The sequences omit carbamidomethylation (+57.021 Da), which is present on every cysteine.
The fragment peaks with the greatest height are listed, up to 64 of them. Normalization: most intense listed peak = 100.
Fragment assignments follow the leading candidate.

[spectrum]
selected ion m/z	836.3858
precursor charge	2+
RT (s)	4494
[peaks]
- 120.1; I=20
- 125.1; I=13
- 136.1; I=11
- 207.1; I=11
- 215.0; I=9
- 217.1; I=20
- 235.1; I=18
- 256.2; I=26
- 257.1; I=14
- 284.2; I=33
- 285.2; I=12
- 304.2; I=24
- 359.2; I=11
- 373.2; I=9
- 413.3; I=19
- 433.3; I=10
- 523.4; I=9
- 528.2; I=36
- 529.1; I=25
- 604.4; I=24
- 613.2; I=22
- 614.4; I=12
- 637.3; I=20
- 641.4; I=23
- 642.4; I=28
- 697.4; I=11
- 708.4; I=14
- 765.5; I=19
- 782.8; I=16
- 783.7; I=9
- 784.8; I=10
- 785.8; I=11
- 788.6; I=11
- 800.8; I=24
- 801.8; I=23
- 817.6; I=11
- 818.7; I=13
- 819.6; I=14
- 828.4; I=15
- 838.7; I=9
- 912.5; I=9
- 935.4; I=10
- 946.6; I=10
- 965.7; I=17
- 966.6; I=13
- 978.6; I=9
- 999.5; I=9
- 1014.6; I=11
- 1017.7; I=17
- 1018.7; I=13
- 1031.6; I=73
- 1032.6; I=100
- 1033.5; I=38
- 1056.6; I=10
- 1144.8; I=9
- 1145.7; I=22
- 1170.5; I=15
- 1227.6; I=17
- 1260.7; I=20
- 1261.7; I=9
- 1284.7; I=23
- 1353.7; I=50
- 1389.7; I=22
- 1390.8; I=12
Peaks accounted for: y10 = 1031.6 | b4 = 528.2 | b2 = 284.2 | a2 = 256.2 | y6 = 604.4 | b5 = 641.4 | b3 = 413.3 | y3 = 359.2
Sequence: PWEDLPSQDTGSPSR
Confidence: probable
Modified residues: none; Formula: C71H106N20O27; Monoisotopic mass: 1670.7536 Da; Backbone bonds with an ion: 6 of 14; Organism: Homo sapiens; Residues the ladder does not order: P1-W2, P6-D9, T10-S12, P13-R15

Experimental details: Derived from Homo sapiens. Conditions of this sample: material: neuron-derived exosomes from blood plasma; extract: L1CAM immunocapture, S-trap tryptic digest. Digestion was done with trypsin. Fragmentation: HCD; instrument: Orbitrap Fusion. Fragments were measured at unit resolution, so match them within 0.5 m/z.